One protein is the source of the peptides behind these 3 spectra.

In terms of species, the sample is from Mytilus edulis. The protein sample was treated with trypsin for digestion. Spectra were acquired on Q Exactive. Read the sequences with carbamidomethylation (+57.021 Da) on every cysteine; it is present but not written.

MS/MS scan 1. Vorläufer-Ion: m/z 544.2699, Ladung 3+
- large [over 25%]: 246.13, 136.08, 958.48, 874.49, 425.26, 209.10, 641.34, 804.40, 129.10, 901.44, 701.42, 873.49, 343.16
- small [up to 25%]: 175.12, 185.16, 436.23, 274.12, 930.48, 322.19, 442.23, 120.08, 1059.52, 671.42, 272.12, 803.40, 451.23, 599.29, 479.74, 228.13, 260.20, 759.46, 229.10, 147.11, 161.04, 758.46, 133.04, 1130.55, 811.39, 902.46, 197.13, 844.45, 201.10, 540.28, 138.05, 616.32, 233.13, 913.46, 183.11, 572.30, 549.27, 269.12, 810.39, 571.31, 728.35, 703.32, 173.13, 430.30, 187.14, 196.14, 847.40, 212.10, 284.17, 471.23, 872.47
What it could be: {"CIINATGPYTDHIR": "near certain, 99%"}
Identified fragments:
  246.13 a2
  136.08 Imm-Y
  958.48 y8
  425.26 y3
  641.34 y5
  804.40 y6
  901.44 y7
  175.12 y1
  274.12 b2
  1059.52 y9
  451.23 y7^2+
  479.74 y8^2+
  228.13 internal-IN
  133.04 a1
  1130.55 y10
  540.28 y4
  810.39 b8-17

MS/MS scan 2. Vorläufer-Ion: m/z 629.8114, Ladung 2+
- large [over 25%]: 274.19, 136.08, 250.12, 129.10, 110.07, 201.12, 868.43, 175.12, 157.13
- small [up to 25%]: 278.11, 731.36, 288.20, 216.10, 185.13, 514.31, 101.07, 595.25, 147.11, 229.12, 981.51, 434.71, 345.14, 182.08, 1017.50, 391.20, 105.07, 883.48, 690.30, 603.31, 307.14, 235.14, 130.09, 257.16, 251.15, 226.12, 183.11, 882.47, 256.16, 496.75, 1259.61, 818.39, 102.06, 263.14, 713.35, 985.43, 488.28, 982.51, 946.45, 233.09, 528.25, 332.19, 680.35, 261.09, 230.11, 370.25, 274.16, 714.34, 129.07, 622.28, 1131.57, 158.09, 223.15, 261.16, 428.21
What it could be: {"NYLHQDVDVR": "near certain, 99%"}
Identified fragments:
  274.19 y2
  136.08 Imm-Y
  250.12 a2
  110.07 Imm-H
  868.43 y7
  175.12 y1
  278.11 b2
  731.36 y6
  101.07 Imm-Q
  981.51 y8
  434.71 y7^2+
  391.20 b3
  603.31 y5
  251.15 internal-LH
  985.43 b8
  488.28 y4
  528.25 b4
  261.09 b2-17
  714.34 y6-17
  158.09 y1-17
  223.15 internal-LH-28

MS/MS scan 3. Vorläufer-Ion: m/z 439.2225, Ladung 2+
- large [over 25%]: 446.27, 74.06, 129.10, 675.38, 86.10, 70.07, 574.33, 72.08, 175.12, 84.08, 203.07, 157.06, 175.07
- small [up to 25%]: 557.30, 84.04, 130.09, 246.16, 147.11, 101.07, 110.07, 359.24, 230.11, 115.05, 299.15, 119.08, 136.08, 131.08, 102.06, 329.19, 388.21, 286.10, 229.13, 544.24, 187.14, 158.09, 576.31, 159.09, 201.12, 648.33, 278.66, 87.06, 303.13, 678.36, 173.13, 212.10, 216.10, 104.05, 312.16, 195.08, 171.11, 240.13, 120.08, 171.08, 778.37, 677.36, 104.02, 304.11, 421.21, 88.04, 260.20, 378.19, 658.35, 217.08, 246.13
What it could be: {"SDTQSIAR": "near certain, 99%"}
Identified fragments:
  446.27 y4
  74.06 Imm-T
  675.38 y6
  86.10 Imm-L/I
  574.33 y5
  175.12 y1
  203.07 b2
  175.07 a2
  557.30 y5-17
  84.04 Imm-Q-17
  246.16 y2
  101.07 Imm-Q
  359.24 y3
  230.11 internal-TQ
  329.19 y6-18^2+
  286.10 b3-18
  229.13 y2-17
  158.09 y1-17
  201.12 internal-SI
  278.66 y5-18^2+
  173.13 internal-SI-28
  212.10 internal-TQ-18
  216.10 internal-QS
  304.11 b3
  88.04 Imm-D
  658.35 y6-17
  217.08 internal-DT

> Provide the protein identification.
Glycerol-3-phosphate dehydrogenase (MEDL_36895, A0A8S3SQH3).

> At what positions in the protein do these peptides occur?
CIINATGPYTDHIR (337-350), NYLHQDVDVR (433-442), SDTQSIAR (463-470).

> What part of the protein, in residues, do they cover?
The protein has 595 residues and they cover 32 of them (5%).